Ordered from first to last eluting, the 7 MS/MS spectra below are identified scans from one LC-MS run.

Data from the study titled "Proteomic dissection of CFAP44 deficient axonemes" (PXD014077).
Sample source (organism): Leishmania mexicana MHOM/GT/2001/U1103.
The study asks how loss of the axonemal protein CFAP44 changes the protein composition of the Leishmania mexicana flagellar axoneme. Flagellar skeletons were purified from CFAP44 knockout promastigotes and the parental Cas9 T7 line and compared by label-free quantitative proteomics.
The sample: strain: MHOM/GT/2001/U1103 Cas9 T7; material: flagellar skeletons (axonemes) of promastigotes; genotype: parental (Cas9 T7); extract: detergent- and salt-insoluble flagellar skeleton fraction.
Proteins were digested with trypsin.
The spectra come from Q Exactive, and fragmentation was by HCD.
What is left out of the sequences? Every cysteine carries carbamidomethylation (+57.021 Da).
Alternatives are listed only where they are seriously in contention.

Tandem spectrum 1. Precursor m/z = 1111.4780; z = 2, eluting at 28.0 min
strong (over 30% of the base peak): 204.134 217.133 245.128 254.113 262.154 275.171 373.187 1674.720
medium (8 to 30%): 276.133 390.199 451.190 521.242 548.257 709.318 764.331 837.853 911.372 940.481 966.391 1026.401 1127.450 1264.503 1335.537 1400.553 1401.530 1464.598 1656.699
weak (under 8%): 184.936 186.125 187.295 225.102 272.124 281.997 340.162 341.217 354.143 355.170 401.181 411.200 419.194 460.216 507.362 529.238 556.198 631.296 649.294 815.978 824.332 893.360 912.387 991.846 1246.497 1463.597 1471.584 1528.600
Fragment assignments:
204.134 y2
275.171 y3
390.199 y4
521.242 y5
709.318 y7
824.332 y8
911.372 y9
1026.401 y10
1127.450 y11
1264.503 y12
1335.537 y13
1463.597 y15
1674.720 y17
837.853 y17^2+
272.124 b3
419.194 b4
186.125 y2-H2O
893.360 y9-H2O
1246.497 y12-H2O
1656.699 y17-H2O
254.113 b3-H2O
401.181 b4-H2O
529.238 b5-H2O
217.133 int. PF-CO
245.128 int. PF
276.133 int. FQ
340.162 int. QPN
354.143 int. HTD
373.187 int. PFQ
411.200 int. PNGAA
460.216 int. SPFQ
548.257 int. PNGAAH
1464.598 y15 iso1
Proposed peptide: SSPFQPNGAAHTDSDSTMDAGK at M+1, confident

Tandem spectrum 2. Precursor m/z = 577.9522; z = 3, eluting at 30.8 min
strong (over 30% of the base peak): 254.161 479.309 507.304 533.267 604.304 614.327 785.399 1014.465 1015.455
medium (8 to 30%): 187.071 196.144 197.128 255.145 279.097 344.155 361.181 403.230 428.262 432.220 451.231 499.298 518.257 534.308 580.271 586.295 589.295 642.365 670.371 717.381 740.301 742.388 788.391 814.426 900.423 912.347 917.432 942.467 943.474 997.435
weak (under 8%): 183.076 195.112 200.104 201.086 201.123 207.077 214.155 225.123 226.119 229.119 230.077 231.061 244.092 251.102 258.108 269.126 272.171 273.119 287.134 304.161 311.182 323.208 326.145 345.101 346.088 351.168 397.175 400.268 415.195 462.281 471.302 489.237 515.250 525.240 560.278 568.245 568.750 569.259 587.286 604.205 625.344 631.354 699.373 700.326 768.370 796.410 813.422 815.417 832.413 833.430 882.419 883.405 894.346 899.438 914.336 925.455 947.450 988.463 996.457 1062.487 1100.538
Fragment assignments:
403.230 y3
518.257 y4
589.295 y5
788.391 y7
917.432 y8
988.463 y9
428.262 b4
499.298 b5
614.327 b6
742.388 b7
813.422 b8
942.467 b9
273.119 y2-NH3
700.326 y6-NH3
400.268 a4
471.302 a5
814.426 b8 iso1
943.474 b9 iso1
Proposed peptide: RSALADQAEAQADLDR at M+2, fairly confident

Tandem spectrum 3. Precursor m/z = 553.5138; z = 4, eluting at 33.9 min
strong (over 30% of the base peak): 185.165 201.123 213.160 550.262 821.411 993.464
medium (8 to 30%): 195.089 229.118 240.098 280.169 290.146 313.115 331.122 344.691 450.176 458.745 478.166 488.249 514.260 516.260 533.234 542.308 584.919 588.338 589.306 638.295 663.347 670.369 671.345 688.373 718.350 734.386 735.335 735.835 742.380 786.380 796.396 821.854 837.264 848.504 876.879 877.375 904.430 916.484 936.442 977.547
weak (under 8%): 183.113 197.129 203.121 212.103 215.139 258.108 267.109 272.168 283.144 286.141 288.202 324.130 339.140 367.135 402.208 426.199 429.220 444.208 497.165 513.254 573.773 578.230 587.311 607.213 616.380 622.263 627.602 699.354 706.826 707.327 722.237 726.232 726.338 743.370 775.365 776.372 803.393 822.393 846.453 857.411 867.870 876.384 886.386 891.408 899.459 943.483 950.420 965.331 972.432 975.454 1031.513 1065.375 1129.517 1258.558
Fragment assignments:
290.146 y2
280.169 y4^2+
688.373 y5
344.691 y5^2+
803.393 y6
402.208 y6^2+
916.484 y7
458.745 y7^2+
1031.513 y8
516.260 y8^2+
573.773 y9^2+
638.295 y10^2+
706.826 y11^2+
735.335 y12^2+
213.160 b2
429.220 y3-NH3
542.308 y4-NH3
670.369 y5-H2O
671.345 y5-NH3
786.380 y6-NH3
899.459 y7-NH3
1129.517 y9-NH3
1258.558 y10-NH3
876.384 y15-H2O^2+
876.879 y15-NH3^2+
185.165 a2
324.130 int. GHE
367.135 int. GN(deam)GH
497.165 int. HEDD
514.260 int. DEIR
707.327 y11^2+ iso1
735.835 y12^2+ iso1
877.375 y15-NH3^2+ iso1
Proposed peptide: VLVEQGN(deam)GHEDDIDEIRDR at M+1, fairly confident; alternatively VLVEQ(deam)GNGHEDDIDEIRDR at M+1, doubtful

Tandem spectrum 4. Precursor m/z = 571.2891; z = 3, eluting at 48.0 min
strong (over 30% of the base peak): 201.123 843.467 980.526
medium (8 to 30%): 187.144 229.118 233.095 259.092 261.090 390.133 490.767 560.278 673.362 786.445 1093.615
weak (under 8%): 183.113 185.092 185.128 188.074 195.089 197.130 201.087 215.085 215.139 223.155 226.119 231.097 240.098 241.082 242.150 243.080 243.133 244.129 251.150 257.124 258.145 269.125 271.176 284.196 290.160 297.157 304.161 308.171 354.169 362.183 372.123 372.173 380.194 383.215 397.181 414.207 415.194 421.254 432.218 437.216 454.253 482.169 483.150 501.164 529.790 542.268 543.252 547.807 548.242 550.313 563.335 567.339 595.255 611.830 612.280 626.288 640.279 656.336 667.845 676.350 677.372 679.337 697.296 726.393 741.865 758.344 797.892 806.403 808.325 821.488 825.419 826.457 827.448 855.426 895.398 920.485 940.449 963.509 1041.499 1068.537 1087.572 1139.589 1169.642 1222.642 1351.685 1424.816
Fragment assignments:
304.161 y2
432.218 y3
560.278 y4
673.362 y5
786.445 y6
843.467 y7
980.526 y8
490.767 y8^2+
1093.615 y9
1222.642 y10
611.830 y10^2+
1351.685 y11
676.350 y11^2+
741.865 y12^2+
229.118 b2
414.207 y3-H2O
415.194 y3-NH3
542.268 y4-H2O
543.252 y4-NH3
656.336 y5-NH3
201.123 a2
195.089 int. HG
215.139 int. EL-CO
223.155 int. LH-CO
231.097 int. EE-CO
233.095 int. EM-CO
241.082 int. EE-H2O
242.150 int. LQ
243.080 int. EM-H2O
243.133 int. EL
251.150 int. LH
257.124 int. QQ
259.092 int. EE
261.090 int. EM
284.196 int. GIL
308.171 int. LHG
362.183 int. ELH-H2O
372.123 int. EME-H2O
372.173 int. EEL
380.194 int. ELH
390.133 int. EME
421.254 int. LHGI
437.216 int. ELHG
Proposed peptide: VEMEELHGILQQER at M+1, confident

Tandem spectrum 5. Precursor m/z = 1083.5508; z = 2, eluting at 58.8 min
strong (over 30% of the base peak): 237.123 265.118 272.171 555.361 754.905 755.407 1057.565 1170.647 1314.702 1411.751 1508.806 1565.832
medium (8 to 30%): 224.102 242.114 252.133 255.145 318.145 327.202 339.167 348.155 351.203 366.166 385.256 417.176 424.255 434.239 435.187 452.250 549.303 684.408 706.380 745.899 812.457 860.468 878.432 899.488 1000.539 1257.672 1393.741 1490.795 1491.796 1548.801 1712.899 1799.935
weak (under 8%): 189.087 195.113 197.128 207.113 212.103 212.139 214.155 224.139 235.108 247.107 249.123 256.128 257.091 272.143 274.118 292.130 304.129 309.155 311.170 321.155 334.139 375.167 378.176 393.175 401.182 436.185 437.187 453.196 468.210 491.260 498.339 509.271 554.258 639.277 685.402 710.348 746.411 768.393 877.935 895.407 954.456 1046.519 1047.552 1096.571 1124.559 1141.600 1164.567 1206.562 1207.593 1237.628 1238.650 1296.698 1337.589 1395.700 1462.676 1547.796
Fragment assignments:
272.171 y2
385.256 y3
498.339 y4
555.361 y5
684.408 y6
812.457 y7
899.488 y8
1000.539 y9
1057.565 y10
1170.647 y11
1257.672 y12
1314.702 y13
1411.751 y14
706.380 y14^2+
1508.806 y15
754.905 y15^2+
1565.832 y16
1712.899 y17
1799.935 y18
265.118 b2
366.166 b3
453.196 b4
255.145 y2-NH3
1296.698 y13-H2O
1393.741 y14-H2O
1490.795 y15-H2O
745.899 y15-H2O^2+
1548.801 y16-NH3
247.107 b2-H2O
348.155 b3-H2O
435.187 b4-H2O
639.277 b6-H2O
237.123 a2
189.087 int. TS
195.113 int. PP
207.113 int. SF-CO
224.102 int. PGS-H2O
235.108 int. SF
242.114 int. PGS
252.133 int. GPP
274.118 int. SFG-H2O
292.130 int. SFG
309.155 int. GPPG
339.167 int. PPGS
393.175 int. TSFG
452.250 int. PPGSI
509.271 int. PPGSIG
755.407 y15^2+ iso1
1491.796 y15-H2O iso1
Proposed peptide: TYTSFGPPGSIGTSQEGLIPR at M+1, confident

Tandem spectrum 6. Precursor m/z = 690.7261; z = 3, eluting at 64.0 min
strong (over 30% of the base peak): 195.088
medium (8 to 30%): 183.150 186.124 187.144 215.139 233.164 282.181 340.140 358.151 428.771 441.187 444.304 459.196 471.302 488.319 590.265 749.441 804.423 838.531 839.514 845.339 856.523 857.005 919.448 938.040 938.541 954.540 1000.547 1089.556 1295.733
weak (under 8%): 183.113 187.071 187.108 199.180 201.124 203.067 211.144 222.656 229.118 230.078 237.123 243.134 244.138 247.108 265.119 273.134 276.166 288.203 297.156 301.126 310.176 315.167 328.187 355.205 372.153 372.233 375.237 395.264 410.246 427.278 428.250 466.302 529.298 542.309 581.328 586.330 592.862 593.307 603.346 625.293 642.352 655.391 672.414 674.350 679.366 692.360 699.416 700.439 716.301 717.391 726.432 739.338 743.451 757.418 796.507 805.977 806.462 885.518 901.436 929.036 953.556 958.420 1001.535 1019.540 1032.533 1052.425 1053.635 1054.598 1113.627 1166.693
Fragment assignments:
288.203 y2
444.304 y3
222.656 y3^2+
672.414 y5
743.451 y6
372.233 y6^2+
428.771 y7^2+
749.441 y13^2+
805.977 y14^2+
938.040 y16^2+
195.088 b2
358.151 b3
459.196 b4
427.278 y3-NH3
542.309 y4-NH3
655.391 y5-NH3
726.432 y6-NH3
838.531 y7-H2O
839.514 y7-NH3
953.556 y8-H2O
954.540 y8-NH3
1166.693 y10-NH3
1295.733 y11-NH3
929.036 y16-H2O^2+
340.140 b3-H2O
441.187 b4-H2O
804.423 b15-H2O^2+
186.124 int. GK
187.144 int. TI-CO
201.124 int. DL-CO
215.139 int. TI
229.118 int. DL
237.123 int. YT-CO
243.134 int. EI
247.108 int. YT-H2O
265.119 int. YT
297.156 int. GKE-H2O
315.167 int. GKE
328.187 int. IVD
428.250 int. IGKE
938.541 y16^2+ iso1
Proposed peptide: GHYTIGKEIVDLALDRIR at M+1, confident

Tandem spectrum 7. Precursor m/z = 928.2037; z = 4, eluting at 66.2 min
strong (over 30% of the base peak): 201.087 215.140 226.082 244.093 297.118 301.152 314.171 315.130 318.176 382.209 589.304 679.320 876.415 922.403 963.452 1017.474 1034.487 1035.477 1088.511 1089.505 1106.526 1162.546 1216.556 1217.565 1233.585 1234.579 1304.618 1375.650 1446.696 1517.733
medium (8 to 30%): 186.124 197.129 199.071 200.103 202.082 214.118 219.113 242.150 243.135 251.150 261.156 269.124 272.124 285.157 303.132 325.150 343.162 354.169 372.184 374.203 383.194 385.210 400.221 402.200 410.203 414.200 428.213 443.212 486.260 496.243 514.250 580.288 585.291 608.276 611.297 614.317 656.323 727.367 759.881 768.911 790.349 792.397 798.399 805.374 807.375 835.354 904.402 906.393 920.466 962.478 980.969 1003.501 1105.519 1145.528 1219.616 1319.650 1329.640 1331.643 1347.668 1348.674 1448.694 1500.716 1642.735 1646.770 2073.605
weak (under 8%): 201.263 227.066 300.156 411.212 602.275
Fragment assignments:
261.156 y2
318.176 y3
589.304 y5
805.374 y7
876.415 y8
963.452 y9
1034.487 y10
1162.546 y11
1233.585 y12
1304.618 y13
1375.650 y14
1446.696 y15
1517.733 y16
1646.770 y17
244.093 b2
315.130 b3
428.213 b4
922.403 b8
1035.477 b9
1106.526 b10
1234.579 b11
1347.668 b12
1448.694 b13
301.152 y3-NH3
1145.528 y11-NH3
679.320 y14-H2O^2+
1500.716 y16-NH3
226.082 b2-H2O
227.066 b2-NH3
297.118 b3-H2O
410.203 b4-H2O
904.402 b8-H2O
1017.474 b9-H2O
1088.511 b10-H2O
1089.505 b10-NH3
1216.556 b11-H2O
1217.565 b11-NH3
1329.640 b12-H2O
400.221 a4
186.124 int. NV-CO
197.129 int. LT-H2O
200.103 int. AQ
201.087 int. AE
202.082 int. SN
214.118 int. NV
215.140 int. LT
242.150 int. IQ
243.135 int. EL
251.150 int. HI
272.124 int. EAA
285.157 int. NVA
300.156 int. VAE
303.132 int. TSN
314.171 int. AEL
343.162 int. EAAA
385.210 int. LEAA
402.200 int. TSNV
414.200 int. NVAE
443.212 int. AELE
1348.674 b12 iso1
Proposed peptide: ENAIQNDHIAQLTSNVAELEAAAAAQASATDRN(deam)GNK at M+2, fairly confident